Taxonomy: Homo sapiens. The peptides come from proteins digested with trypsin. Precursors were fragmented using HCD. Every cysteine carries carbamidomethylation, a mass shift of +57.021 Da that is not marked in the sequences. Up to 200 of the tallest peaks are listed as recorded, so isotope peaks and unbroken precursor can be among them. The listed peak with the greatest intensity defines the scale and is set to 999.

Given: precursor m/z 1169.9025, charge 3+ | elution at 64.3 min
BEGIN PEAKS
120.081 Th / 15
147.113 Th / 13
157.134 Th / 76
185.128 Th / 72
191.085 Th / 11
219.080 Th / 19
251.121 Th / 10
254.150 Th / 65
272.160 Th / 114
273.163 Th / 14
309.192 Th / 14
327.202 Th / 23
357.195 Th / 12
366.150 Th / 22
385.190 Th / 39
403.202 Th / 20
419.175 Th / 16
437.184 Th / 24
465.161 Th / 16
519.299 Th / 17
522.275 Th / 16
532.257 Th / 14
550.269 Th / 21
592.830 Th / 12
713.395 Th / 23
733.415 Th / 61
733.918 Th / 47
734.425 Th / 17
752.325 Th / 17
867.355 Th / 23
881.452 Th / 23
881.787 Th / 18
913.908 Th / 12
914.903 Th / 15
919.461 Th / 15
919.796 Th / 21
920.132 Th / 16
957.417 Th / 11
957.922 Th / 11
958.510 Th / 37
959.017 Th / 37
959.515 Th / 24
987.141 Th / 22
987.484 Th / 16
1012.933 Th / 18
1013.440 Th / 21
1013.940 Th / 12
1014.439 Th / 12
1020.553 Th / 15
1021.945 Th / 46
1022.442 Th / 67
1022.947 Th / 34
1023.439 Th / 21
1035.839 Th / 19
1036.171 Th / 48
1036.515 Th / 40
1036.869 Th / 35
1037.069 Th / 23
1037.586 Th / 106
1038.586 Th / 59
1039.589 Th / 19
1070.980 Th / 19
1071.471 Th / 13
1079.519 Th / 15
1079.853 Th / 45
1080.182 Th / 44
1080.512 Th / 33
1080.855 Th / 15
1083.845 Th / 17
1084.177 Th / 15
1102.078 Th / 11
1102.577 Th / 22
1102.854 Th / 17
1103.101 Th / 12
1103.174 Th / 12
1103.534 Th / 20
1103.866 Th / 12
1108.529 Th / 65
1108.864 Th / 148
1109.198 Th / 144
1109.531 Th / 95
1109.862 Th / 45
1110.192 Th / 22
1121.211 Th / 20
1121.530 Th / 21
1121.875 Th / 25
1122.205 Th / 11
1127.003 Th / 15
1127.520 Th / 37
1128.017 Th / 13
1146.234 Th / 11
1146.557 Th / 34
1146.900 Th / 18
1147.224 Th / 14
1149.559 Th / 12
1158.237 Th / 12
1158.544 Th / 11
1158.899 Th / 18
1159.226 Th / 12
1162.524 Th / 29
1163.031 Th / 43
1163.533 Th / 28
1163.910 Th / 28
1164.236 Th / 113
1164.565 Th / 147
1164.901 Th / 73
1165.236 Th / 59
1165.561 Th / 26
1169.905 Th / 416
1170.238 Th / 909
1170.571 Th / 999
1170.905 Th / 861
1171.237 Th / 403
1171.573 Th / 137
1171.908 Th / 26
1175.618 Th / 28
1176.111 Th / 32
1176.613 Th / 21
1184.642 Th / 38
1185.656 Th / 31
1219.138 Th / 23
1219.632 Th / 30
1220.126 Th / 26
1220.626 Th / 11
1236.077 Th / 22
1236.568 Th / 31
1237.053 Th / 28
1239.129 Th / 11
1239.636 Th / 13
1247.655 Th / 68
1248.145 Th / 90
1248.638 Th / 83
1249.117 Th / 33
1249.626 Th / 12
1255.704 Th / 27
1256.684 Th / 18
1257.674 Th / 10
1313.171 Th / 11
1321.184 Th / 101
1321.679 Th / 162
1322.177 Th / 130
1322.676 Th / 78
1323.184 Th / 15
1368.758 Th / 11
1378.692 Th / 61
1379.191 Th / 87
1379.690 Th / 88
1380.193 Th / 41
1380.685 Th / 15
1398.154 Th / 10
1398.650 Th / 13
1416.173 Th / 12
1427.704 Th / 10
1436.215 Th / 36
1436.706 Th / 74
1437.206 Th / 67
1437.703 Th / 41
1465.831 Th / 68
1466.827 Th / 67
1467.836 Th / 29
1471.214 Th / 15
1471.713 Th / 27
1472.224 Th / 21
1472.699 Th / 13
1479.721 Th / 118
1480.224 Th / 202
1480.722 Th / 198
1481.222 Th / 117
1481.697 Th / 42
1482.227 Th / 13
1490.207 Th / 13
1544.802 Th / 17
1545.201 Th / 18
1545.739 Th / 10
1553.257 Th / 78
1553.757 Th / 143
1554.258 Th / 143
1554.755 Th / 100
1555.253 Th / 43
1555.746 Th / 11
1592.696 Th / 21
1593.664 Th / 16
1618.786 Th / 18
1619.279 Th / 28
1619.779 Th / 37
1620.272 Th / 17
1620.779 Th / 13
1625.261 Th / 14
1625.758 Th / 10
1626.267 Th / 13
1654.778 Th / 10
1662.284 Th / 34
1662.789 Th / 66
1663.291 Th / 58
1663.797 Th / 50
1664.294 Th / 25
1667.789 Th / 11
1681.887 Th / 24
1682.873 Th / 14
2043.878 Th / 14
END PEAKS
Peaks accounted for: 147.11 = y1; 713.40 = y8; 357.20 = y8(2+); 1037.59 = y11; 519.30 = y11(2+); 1184.64 = y12; 592.83 = y12(2+); 1255.70 = y13; 1368.76 = y14; 1465.83 = y15; 733.42 = y15(2+); 1681.89 = y17; 958.51 = y19(2+); 1102.08 = y21(2+); 1175.62 = y22(2+); 1219.14 = y23(2+); 1247.66 = y24(2+); 1321.18 = y25(2+); 1378.69 = y26(2+); 1436.22 = y27(2+); 1479.72 = y28(2+); 1553.26 = y29(2+); 1618.79 = y30(2+); 1079.52 = y30(3+); 1662.28 = y31(2+); 1108.53 = y31(3+); 185.13 = b2; 272.16 = b3; 403.20 = b4; 550.27 = b5; 752.33 = b7; 867.36 = b8; 1592.70 = b14; 913.91 = b16(2+); 957.42 = b17(2+); 1021.95 = b18(2+); 1127.00 = b20(2+); 1162.52 = b21(2+); 1236.08 = b22(2+); 1398.15 = b25(2+); 1020.55 = y11-17; 1239.13 = y24-17(2+); 1427.70 = y27-17(2+); 1471.21 = y28-17(2+); 254.15 = b3-18; 385.19 = b4-18; 532.26 = b5-18; 1012.93 = b18-18(2+); 157.13 = a2; 522.28 = a5; 1163.91 = parent-18(3+); 1164.24 = parent-17(3+); 1169.91 = parent(3+); 191.09 = internal SM-28; 219.08 = internal SM; 366.15 = internal SMF; 465.16 = internal FSDD; 120.08 = imm F; 273.16 = b3 13C; 733.92 = y15(2+) 13C; 734.43 = y15(2+) 13C2; 957.92 = b17(2+) 13C; 959.02 = y19(2+) 13C; 959.52 = y19(2+) 13C2; 1013.44 = b18-18(2+) 13C; 1013.94 = b18-18(2+) 13C2; 1014.44 = b18-18(2+) 13C3; 1022.44 = b18(2+) 13C; 1022.95 = b18(2+) 13C2; 1038.59 = y11 13C; 1039.59 = y11 13C2; 1079.85 = y30(3+) 13C; 1080.18 = y30(3+) 13C2; 1080.51 = y30(3+) 13C3; 1102.58 = y21(2+) 13C; 1108.86 = y31(3+) 13C; 1109.20 = y31(3+) 13C2; 1109.53 = y31(3+) 13C3; 1163.03 = b21(2+) 13C; 1163.53 = b21(2+) 13C2; 1164.57 = parent-17(3+) 13C; 1164.90 = parent-17(3+) 13C2; 1165.24 = parent-17(3+) 13C3; 1170.24 = parent(3+) 13C; 1170.57 = parent(3+) 13C2; 1170.91 = parent(3+) 13C3; 1176.11 = y22(2+) 13C; 1176.61 = y22(2+) 13C2; 1185.66 = y12 13C; 1219.63 = y23(2+) 13C; 1220.13 = y23(2+) 13C2; 1220.63 = y23(2+) 13C3; 1236.57 = b22(2+) 13C; 1239.64 = y24-17(2+) 13C; 1248.15 = y24(2+) 13C; 1248.64 = y24(2+) 13C2; 1321.68 = y25(2+) 13C; 1322.18 = y25(2+) 13C2; 1322.68 = y25(2+) 13C3; 1379.19 = y26(2+) 13C; 1379.69 = y26(2+) 13C2; 1380.19 = y26(2+) 13C3; 1398.65 = b25(2+) 13C; 1436.71 = y27(2+) 13C; 1437.21 = y27(2+) 13C2; 1437.70 = y27(2+) 13C3; 1466.83 = y15 13C; 1467.84 = y15 13C2; 1471.71 = y28-17(2+) 13C; 1472.22 = y28-17(2+) 13C2; 1480.22 = y28(2+) 13C; 1480.72 = y28(2+) 13C2; 1481.22 = y28(2+) 13C3; 1553.76 = y29(2+) 13C; 1554.26 = y29(2+) 13C2; 1554.76 = y29(2+) 13C3; 1619.28 = y30(2+) 13C; 1619.78 = y30(2+) 13C2; 1620.27 = y30(2+) 13C3; 1662.79 = y31(2+) 13C; 1663.29 = y31(2+) 13C2; 1663.80 = y31(2+) 13C3
Candidates, best first:
- ALSMFSDDFGSFMRPHSEPLAFPARPGGAGNIK (confidence 99%)
Elemental formula: C157H235N43O45S2 | Calculated mass: 3506.6864 Da | Precursor error: -0.2 ppm | Matched intensity: 82% | Backbone bonds with an ion: 21 of 32 | Protein match: Heat shock protein beta-7 (HSPB7, Q9UBY9) | Protein positions: 44-76 | Taxon: Homo sapiens